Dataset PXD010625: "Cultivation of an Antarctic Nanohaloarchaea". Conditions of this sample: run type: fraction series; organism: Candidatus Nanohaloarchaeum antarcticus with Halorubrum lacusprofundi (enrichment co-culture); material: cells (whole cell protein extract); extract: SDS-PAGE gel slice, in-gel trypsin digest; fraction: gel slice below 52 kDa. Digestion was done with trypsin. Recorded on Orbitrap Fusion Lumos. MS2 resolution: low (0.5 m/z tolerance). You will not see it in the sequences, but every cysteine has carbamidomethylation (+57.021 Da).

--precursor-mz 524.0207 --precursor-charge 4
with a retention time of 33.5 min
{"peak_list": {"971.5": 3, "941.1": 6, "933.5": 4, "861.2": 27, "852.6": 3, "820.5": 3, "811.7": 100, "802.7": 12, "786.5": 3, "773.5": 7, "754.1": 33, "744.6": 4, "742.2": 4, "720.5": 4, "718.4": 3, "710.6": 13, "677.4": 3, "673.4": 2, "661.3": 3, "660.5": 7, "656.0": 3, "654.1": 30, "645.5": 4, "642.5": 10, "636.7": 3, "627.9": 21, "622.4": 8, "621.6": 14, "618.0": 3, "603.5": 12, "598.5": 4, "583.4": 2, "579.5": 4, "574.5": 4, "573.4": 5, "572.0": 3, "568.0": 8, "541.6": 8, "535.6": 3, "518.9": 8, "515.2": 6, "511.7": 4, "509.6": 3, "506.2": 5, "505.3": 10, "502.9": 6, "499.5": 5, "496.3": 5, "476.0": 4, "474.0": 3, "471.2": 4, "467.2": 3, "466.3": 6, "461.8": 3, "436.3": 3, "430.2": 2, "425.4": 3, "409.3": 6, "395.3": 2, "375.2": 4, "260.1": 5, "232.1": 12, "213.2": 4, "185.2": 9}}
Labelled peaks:
y2: 232.1
y9^2+: 568.0
y10^2+: 603.5
y11^2+: 654.1
y12^2+: 710.6
y13^2+: 754.1
y14^2+: 811.7
y15^2+: 861.2
y16^2+: 941.1
y16^3+: 627.9
b2: 213.2
y14-H2O^2+: 802.7
a2: 185.2
Peptide: IVCVDSLTAHFRAEYVGR
Probability correct: 99%
Not ruled out: n/a
PTMs: only the fixed ones | Share of listed intensity explained: 56% | Observed mass: 2092.054 Da